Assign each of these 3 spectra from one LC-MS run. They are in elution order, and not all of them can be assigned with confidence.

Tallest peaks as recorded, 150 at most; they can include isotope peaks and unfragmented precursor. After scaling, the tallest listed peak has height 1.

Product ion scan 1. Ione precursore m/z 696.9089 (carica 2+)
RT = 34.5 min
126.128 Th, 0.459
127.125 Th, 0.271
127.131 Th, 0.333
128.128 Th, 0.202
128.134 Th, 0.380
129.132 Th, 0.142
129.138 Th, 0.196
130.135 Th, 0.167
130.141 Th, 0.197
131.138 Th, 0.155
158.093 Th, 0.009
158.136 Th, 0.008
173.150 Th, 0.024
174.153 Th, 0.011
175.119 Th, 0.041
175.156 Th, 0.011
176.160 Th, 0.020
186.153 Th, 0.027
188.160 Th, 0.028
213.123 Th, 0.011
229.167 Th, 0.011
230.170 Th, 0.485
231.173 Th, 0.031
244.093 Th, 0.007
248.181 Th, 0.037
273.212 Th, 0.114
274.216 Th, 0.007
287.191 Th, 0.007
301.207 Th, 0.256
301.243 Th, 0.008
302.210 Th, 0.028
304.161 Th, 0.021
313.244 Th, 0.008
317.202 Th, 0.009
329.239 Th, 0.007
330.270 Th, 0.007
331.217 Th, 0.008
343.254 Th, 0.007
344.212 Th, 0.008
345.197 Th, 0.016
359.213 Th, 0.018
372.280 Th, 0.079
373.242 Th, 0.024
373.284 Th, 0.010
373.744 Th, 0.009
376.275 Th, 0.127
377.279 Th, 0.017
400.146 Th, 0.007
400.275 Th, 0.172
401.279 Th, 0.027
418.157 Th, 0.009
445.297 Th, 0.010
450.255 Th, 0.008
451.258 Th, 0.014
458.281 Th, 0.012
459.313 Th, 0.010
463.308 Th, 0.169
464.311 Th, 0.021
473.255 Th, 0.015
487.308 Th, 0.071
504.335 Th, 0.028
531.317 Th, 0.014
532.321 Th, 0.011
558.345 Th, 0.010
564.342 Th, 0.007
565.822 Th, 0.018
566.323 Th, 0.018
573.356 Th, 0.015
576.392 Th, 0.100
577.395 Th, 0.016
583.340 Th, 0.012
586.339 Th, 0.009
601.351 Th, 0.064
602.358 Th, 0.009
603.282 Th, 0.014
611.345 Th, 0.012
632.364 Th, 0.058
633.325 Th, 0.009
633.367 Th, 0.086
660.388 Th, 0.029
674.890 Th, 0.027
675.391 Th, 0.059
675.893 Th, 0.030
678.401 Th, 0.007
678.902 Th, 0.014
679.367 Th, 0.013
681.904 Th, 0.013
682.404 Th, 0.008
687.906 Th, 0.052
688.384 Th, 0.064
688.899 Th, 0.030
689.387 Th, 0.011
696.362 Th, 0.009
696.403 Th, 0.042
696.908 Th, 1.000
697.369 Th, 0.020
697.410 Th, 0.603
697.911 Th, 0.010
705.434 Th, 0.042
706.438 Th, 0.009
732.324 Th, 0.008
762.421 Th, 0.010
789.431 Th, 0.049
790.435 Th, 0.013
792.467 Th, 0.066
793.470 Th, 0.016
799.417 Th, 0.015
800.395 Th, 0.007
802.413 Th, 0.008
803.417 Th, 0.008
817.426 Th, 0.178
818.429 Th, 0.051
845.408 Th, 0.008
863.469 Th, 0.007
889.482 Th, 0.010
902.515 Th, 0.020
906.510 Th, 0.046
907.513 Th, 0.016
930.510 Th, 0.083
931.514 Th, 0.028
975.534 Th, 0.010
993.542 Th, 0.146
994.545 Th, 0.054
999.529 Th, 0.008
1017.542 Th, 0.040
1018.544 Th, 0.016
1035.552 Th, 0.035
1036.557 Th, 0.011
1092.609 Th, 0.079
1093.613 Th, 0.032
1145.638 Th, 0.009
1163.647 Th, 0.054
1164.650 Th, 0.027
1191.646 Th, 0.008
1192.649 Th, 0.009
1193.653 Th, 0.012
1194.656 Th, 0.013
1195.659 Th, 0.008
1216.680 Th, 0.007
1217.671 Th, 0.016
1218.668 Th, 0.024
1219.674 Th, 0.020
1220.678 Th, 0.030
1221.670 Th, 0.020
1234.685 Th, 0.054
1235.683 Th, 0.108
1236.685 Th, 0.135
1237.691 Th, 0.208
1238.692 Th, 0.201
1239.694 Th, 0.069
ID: (+229.16)-EEISELSK(+229.16)
Reliability: 85%
Theoretical neutral mass: 1391.7914 Da; Backbone bonds with an ion: 6 of 7; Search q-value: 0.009
Peak identities: 126.128 -> reporter; 127.125 -> reporter; 127.131 -> reporter; 128.128 -> reporter; 128.134 -> reporter; 129.132 -> reporter; 129.138 -> reporter; 130.135 -> reporter; 130.141 -> reporter; 131.138 -> reporter; 230.170 -> intact tag; 231.173 -> intact tag iso1; 331.217 -> a1; 344.212 -> y4-H2O++; 359.213 -> b1; 376.275 -> y1; 377.279 -> y1 iso1; 445.297 -> y2-H2O; 463.308 -> y2; 464.311 -> y2 iso1; 576.392 -> y3; 577.395 -> y3 iso1; 696.908 -> precursor++; 697.410 -> precursor++ iso1; 697.911 -> precursor++ iso2; 705.434 -> y4; 706.438 -> y4 iso1; 792.467 -> y5; 793.470 -> y5 iso1; 999.529 -> b7-H2O

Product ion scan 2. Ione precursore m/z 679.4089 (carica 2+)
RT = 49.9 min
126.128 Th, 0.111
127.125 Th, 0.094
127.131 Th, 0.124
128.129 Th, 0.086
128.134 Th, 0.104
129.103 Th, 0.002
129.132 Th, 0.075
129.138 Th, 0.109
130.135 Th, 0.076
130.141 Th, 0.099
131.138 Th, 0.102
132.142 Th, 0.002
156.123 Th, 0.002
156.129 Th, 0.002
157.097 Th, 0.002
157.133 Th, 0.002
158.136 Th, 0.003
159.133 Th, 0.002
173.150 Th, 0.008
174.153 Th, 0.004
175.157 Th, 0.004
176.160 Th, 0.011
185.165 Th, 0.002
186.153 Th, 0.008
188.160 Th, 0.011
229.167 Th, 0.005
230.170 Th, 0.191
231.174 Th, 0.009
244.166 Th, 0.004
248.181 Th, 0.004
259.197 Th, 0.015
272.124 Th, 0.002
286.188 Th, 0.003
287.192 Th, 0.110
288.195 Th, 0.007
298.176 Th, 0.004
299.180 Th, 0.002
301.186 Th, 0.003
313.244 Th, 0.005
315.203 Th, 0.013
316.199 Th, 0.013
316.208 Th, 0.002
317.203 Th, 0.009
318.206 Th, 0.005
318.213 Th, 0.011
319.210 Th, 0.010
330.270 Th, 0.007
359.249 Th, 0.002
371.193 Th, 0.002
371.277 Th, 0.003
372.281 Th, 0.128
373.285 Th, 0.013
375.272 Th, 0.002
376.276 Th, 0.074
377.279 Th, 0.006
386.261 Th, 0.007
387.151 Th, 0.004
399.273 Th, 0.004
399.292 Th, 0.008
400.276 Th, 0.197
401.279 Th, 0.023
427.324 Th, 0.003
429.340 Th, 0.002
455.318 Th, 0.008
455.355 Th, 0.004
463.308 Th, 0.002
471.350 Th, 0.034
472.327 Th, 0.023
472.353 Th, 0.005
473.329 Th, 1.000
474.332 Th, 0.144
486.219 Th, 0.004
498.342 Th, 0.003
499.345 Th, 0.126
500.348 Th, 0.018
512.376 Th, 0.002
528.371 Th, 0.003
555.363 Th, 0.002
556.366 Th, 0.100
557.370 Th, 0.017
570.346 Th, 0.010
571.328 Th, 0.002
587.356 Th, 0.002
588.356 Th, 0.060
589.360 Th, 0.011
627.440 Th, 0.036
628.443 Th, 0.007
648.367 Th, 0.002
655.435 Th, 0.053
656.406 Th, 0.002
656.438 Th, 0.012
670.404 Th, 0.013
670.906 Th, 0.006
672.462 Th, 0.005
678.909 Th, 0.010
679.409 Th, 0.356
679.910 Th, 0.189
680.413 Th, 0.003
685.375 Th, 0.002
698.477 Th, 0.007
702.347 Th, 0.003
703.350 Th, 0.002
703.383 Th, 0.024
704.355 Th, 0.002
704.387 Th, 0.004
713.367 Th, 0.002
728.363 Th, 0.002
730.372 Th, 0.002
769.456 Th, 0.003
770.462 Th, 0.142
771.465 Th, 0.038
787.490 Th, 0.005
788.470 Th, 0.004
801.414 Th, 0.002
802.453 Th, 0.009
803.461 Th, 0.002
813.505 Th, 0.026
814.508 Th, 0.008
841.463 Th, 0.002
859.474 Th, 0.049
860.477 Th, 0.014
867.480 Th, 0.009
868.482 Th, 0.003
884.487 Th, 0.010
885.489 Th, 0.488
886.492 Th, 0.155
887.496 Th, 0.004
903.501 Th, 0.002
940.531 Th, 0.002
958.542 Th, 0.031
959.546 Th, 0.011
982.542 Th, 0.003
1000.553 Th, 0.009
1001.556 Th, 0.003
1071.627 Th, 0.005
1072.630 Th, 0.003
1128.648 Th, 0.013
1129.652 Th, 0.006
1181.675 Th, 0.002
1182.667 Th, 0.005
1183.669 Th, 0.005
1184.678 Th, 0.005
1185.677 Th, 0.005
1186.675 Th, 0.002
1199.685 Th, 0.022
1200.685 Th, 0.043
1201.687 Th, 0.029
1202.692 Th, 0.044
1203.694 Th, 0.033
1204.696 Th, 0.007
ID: (+229.16)-GVIQEEPK(+229.16)
Reliability: 20%
Could also be: (+229.16)-GIVQEEPK(+229.16) (confidence 15%)
The peaks leave doubt about the order of one residue pair.
Peak identities (first sequence): 126.128 -> reporter; 127.125 -> reporter; 127.131 -> reporter; 128.129 -> reporter; 128.134 -> reporter; 129.132 -> reporter; 129.138 -> reporter; 130.135 -> reporter; 130.141 -> reporter; 131.138 -> reporter; 132.142 -> reporter iso1; 230.170 -> intact tag; 231.174 -> intact tag iso1; 259.197 -> a1; 287.192 -> b1; 288.195 -> b1 iso1; 359.249 -> y1-NH3; 371.193 -> int. IQE; 376.276 -> y1; 377.279 -> y1 iso1; 386.261 -> b2; 387.151 -> int. QEE; 455.318 -> y2-H2O; 471.350 -> a3; 472.353 -> a3 iso1; 473.329 -> y2; 474.332 -> y2 iso1; 499.345 -> b3; 500.348 -> b3 iso1; 670.404 -> precursor-H2O++; 670.906 -> precursor-H2O++ iso1; 679.409 -> precursor++; 679.910 -> precursor++ iso1; 680.413 -> precursor++ iso2; 841.463 -> y5-H2O; 859.474 -> y5; 860.477 -> y5 iso1; 867.480 -> b6-H2O; 868.482 -> b6-H2O iso1; 885.489 -> b6; 886.492 -> b6 iso1; 887.496 -> b6 iso2; 982.542 -> b7; 1071.627 -> y7; 1072.630 -> y7 iso1

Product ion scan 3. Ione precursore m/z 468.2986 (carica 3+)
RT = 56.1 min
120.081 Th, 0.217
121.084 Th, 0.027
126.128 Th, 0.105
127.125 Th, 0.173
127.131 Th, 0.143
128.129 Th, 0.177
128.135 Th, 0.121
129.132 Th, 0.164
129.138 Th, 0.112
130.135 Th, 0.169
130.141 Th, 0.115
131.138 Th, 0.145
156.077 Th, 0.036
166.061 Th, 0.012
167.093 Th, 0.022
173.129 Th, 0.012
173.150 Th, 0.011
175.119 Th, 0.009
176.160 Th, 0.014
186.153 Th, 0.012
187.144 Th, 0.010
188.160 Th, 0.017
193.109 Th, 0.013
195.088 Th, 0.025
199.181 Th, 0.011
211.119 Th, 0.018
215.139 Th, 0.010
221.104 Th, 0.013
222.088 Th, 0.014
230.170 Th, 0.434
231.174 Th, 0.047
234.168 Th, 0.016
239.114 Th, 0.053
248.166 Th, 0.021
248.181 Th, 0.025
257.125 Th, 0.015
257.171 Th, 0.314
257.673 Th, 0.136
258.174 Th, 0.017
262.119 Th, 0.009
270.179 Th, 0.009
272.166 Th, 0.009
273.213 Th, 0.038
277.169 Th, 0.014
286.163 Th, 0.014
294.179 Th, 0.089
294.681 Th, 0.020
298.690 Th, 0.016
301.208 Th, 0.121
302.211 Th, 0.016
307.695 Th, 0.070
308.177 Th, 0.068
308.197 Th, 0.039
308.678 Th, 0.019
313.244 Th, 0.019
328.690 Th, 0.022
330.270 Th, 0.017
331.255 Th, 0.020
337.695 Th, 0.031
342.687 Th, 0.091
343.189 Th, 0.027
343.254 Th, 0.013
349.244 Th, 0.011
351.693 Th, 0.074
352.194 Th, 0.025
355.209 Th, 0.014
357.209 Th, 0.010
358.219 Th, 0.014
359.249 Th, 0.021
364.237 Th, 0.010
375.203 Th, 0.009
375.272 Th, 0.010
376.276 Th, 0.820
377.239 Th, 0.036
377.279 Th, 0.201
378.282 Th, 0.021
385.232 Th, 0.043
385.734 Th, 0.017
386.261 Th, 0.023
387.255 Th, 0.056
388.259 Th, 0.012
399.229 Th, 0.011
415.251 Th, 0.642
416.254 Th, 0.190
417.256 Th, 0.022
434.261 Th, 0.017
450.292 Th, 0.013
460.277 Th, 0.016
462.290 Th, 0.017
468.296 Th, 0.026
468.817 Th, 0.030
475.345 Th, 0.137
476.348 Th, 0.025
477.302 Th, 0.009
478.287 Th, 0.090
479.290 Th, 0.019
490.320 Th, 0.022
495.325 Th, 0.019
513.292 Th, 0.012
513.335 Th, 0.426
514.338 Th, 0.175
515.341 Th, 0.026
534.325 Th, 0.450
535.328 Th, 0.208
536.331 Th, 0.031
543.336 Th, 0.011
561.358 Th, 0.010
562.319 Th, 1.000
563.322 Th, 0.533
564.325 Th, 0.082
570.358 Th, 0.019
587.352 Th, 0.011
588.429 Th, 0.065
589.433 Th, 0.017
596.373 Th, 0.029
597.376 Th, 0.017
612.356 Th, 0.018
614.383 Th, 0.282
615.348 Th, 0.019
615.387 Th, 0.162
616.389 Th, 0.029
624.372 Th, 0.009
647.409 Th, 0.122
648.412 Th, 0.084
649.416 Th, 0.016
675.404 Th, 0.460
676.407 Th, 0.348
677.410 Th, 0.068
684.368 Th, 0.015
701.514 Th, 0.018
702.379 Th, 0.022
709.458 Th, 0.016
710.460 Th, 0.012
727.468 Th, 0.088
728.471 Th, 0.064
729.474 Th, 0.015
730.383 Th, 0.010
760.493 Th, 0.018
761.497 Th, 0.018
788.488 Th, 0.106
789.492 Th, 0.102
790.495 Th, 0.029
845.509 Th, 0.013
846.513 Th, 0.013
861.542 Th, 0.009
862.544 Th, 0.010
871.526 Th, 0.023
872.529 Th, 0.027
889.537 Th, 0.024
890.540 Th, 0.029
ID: (+229.16)-FTHSLIVK(+229.16)
Reliability: 95%
Theoretical neutral mass: 1401.8750 Da; Backbone bonds with an ion: 7 of 7; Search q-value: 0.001
Peak identities: 120.081 -> Imm-F; 121.084 -> Imm-F iso1; 126.128 -> reporter; 127.125 -> reporter; 127.131 -> reporter; 128.129 -> reporter; 128.135 -> reporter; 129.132 -> reporter; 129.138 -> reporter; 130.135 -> reporter; 130.141 -> reporter; 131.138 -> reporter; 230.170 -> intact tag; 231.174 -> intact tag iso1; 308.177 -> b3++; 308.678 -> b3++ iso1; 342.687 -> b4-H2O++; 343.189 -> b4-H2O++ iso1; 349.244 -> a1; 351.693 -> b4++; 352.194 -> b4++ iso1; 359.249 -> y1-NH3; 376.276 -> y1; 377.239 -> b1; 377.279 -> y1 iso1; 378.282 -> y1 iso2; 386.261 -> y5-NH3++; 399.229 -> b5-H2O++; 450.292 -> a2; 460.277 -> b2-H2O; 475.345 -> y2; 476.348 -> y2 iso1; 478.287 -> b2; 479.290 -> b2 iso1; 587.352 -> a3; 588.429 -> y3; 589.433 -> y3 iso1; 615.348 -> b3; 684.368 -> b4-H2O; 701.514 -> y4; 702.379 -> b4
Another precursor seems to contribute: (+229.16)-ANFLLTHK(+229.16) [z=3] - 415.251 -> b2; 513.335 -> y2; 562.319 -> b3; 614.383 -> y3; 675.404 -> b4; 727.468 -> y4; 788.488 -> b5; 889.537 -> b6

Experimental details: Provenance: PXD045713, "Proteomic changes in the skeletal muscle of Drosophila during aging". The specimen is from Drosophila melanogaster. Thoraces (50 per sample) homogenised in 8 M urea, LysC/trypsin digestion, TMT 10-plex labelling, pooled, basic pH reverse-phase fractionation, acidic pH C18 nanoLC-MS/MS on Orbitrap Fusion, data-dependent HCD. Sample conditions: run type: fraction series; strain: w1118; material: thorax (skeletal muscle), male; mixed conditions: age 1 week and 8 weeks; fraction: 15. The digestion used trypsin. Mass spectrometer: Orbitrap Fusion. Fragmentation method: HCD.